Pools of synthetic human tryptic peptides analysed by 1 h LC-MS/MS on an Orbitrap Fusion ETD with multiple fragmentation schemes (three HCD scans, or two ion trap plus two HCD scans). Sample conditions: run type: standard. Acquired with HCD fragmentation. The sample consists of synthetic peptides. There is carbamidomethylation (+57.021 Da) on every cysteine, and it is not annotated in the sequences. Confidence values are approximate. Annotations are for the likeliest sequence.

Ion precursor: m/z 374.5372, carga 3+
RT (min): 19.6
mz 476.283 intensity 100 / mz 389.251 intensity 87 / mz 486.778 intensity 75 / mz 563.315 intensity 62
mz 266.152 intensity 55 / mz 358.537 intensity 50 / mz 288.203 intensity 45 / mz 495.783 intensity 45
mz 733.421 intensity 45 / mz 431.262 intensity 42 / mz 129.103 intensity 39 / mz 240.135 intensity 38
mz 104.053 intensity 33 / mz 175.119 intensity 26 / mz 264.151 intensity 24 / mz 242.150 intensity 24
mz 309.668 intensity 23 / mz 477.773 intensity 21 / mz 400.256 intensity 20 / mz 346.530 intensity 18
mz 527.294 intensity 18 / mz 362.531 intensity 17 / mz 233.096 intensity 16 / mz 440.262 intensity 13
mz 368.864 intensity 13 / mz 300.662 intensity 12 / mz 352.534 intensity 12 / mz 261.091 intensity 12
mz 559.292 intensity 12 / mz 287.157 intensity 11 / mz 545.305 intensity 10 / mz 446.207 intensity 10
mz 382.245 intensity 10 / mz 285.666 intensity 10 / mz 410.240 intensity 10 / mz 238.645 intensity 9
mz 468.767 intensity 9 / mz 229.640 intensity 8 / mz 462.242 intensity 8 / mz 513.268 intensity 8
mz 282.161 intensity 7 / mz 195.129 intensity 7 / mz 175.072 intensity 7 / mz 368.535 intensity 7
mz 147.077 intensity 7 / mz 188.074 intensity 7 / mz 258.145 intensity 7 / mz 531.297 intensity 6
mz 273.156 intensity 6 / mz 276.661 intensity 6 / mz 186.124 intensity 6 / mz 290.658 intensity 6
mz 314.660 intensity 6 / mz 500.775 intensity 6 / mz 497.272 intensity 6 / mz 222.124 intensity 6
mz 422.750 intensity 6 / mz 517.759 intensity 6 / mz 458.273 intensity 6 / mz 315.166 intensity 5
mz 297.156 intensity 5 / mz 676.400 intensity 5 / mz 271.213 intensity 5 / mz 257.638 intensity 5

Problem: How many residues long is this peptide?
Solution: Length: 10 residues.

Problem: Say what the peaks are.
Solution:
175.12  y1
288.20  y2
389.25  y3
195.13  y3++
476.28  y4
238.65  y4++
563.32  y5
282.16  y5++
676.40  y6
733.42  y7
431.26  y8++
495.78  y9++
261.09  b2
446.21  b4
559.29  b5
186.12  y3-H2O++
458.27  y4-H2O
229.64  y4-H2O++
545.31  y5-H2O
273.16  y5-H2O++
422.75  y8-NH3++
486.78  y9-H2O++
314.66  b6-H2O++
233.10  a2
531.30  a5
368.54  precursor-H2O+++
368.86  precursor-NH3+++
147.08  int(SS-CO)
175.07  int(SS)
240.14  int(EK-H2O)
258.15  int(EK)
297.16  int(EKG-H2O)
315.17  int(EKG)
104.05  imm M

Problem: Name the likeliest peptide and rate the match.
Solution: MEKGLSSTIR (prob. 99%)

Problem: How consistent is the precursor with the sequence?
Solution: m/z calculated: 374.5376. Resulting error: -1.1 ppm.

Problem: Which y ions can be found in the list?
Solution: y1, y2, y3, y4, y5, y6, y7, y8 and y9.

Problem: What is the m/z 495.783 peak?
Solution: The identity of the m/z 495.783 peak is y9++: the last 9 residues (EKGLSSTIR), charge 2+.